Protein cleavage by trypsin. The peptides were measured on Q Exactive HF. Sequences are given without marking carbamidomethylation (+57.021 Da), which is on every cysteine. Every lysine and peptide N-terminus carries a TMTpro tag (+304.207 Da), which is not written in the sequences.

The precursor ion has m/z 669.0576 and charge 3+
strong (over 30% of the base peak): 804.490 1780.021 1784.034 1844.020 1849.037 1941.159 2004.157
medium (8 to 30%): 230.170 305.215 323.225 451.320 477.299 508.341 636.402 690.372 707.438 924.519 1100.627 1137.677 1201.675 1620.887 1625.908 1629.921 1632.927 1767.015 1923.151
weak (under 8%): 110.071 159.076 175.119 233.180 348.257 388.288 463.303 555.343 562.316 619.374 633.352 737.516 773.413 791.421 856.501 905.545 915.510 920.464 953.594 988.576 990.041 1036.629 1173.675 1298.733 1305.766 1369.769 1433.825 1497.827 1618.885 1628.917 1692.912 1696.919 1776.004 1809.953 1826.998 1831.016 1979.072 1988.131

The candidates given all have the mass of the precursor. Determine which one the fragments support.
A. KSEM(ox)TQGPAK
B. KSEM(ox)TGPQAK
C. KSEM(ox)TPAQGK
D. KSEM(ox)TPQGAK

C, i.e. KSEM(ox)TPAQGK.

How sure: very high, 99%
Labelled peaks: 804.49 y5 | 508.34 y2 | 1137.68 b5-CH4SO | 636.40 y3 | 1201.68 b5 | 477.30 b3²⁺ | 1100.63 b4 | 451.32 y1 | 305.22 cleaved tag | 707.44 y4 | 1433.83 b8-CH4SO | 1036.63 b4-CH4SO | 1173.68 a5 | 619.37 y3-NH3 | 1305.77 b7-CH4SO | 1369.77 b7 | 1497.83 b8 | 988.58 y7-CH4SO | 905.55 y6 | 953.59 b3 | 737.52 b1 | 1298.73 b6